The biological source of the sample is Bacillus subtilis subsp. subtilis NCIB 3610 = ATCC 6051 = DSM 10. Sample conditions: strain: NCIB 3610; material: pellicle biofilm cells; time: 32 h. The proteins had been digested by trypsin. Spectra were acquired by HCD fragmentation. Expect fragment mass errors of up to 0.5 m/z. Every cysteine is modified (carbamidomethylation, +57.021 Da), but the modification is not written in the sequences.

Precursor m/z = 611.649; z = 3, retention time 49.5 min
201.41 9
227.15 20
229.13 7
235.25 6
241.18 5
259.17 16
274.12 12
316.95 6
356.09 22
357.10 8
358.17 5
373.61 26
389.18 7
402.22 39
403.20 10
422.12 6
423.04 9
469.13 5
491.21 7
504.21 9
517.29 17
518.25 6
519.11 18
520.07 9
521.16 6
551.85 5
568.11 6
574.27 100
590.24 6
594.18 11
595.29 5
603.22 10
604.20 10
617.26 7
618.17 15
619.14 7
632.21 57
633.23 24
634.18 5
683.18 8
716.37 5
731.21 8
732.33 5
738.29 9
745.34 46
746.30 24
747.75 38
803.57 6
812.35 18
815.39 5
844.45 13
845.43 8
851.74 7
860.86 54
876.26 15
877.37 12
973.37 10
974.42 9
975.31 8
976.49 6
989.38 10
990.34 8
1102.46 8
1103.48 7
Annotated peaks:
- y3 +VRK, 402.22
- y4 +D, 517.29
- y4(2+), 259.17
- y6 +ID, 745.34
- y7 +V, 844.45
- y7(2+), 423.04
- y8 +E, 973.37
- y9 +E, 1102.46
- y9(2+), 551.85
- y12(2+) +EYV, 747.75
- y13(2+) +E, 812.35
- y14(2+) +P, 860.86
- y14(3+), 574.27
- b4, 469.13
- b6 +YV, 731.21
- b8 +EE, 989.38
- b12(2+), 716.37
- y12-H2O(2+), 738.29
- a5, 604.20
- b5 or y5, 632.21
- y3+i, 403.20
- y4+i, 518.25
- y6+i, 746.30
- y7+i, 845.43
- y9+i, 1103.48
Possible peptides:
1. IPEEYVEEVIDDVRK, 0.99
Mods: none
Chemical formula: C81H129N19O29
Explained intensity: 59%
Organism: Bacillus subtilis